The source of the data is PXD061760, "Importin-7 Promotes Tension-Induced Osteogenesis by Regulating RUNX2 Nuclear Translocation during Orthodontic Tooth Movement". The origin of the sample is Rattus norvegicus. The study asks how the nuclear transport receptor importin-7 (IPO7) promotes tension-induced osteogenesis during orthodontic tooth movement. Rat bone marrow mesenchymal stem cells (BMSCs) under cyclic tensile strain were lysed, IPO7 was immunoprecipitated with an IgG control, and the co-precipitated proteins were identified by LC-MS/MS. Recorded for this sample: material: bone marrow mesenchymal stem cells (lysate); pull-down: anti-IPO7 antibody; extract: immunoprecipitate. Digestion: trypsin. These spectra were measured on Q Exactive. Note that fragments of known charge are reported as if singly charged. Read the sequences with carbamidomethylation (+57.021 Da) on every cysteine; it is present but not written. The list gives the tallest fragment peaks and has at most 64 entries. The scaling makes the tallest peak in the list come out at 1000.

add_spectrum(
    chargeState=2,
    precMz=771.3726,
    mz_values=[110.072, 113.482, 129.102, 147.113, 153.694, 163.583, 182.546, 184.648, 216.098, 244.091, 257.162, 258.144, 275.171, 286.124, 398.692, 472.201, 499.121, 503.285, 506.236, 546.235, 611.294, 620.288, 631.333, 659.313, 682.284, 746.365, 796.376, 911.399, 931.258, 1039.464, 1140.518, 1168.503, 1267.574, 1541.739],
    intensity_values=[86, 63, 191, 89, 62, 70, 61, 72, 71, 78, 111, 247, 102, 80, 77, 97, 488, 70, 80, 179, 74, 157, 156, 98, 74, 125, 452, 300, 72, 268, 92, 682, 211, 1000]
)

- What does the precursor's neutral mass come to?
  By the relation M = (m/z − 1.00728) × 2, M is 1540.731 Da.

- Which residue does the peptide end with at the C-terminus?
  Lysine [K].

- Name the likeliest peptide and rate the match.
  RMEELHN(deam)QEVQK - 99%

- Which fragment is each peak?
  [(110.072, "imm H"), (129.102, "y1-H2O+"), (147.113, "y1+"), (216.098, "int(N(deam)Q-CO)"), (244.091, "int(N(deam)Q)"), (257.162, "y2-H2O+"), (258.144, "y2-NH3+"), (275.171, "y2+"), (398.692, "b6++"), (472.201, "int(N(deam)QEV)"), (503.285, "y4+"), (546.235, "b4+"), (631.333, "y5+"), (659.313, "b5+"), (746.365, "y6+"), (796.376, "b6+"), (911.399, "b7+"), (1039.464, "b8+"), (1168.503, "b9+"), (1267.574, "b10+"), (1541.739, "p+")]

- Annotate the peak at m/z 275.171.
  m/z 275.171 is due to y2+, that is, the last 2 residues (QK), charge 1+.

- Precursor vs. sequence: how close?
  Error +0.2 ppm vs. calculated m/z 771.3725.

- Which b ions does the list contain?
  b4, b5, b6, b7, b8, b9 and b10.